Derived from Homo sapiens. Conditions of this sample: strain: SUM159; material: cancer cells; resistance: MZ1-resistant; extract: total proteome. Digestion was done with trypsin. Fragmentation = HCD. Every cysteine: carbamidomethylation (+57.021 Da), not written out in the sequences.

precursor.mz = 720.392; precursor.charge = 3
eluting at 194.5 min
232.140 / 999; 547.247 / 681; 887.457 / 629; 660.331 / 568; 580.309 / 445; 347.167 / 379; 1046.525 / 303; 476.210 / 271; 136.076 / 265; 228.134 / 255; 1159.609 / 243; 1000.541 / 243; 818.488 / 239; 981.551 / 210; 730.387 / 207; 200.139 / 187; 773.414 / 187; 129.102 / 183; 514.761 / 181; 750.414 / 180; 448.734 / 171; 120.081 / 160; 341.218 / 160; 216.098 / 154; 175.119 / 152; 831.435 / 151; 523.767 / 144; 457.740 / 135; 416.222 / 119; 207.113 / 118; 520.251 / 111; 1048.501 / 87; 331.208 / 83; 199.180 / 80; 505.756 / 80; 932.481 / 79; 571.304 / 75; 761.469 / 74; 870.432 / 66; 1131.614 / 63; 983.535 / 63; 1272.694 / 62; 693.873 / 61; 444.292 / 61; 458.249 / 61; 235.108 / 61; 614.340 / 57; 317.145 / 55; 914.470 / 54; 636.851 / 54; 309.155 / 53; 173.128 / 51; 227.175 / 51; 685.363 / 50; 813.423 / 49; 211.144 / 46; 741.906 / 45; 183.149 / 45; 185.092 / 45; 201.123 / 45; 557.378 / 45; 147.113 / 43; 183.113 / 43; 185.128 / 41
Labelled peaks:
887.46 y7
580.31 b9 2+
1046.53 b8
228.13 b2
1159.61 b9
1000.54 y8
200.14 a2
514.76 b8-H2O 2+
120.08 imm(F)
341.22 b3
175.12 y1
523.77 b8 2+
571.30 b9-H2O 2+
870.43 y7-NH3
1131.61 a9
1272.69 b10
636.85 b10 2+
Best hit: NIILRECFLLAELENRR (highly likely)
Modifications: only the fixed ones | Theoretical neutral mass: 2158.1681 Da | Matched intensity: 33% | Protein: Unconventional myosin-Ih (MYO1H, Q8N1T3) | Location: 549-565 | Residues the ladder does not order: N1-I2, L4-F8, A11-R16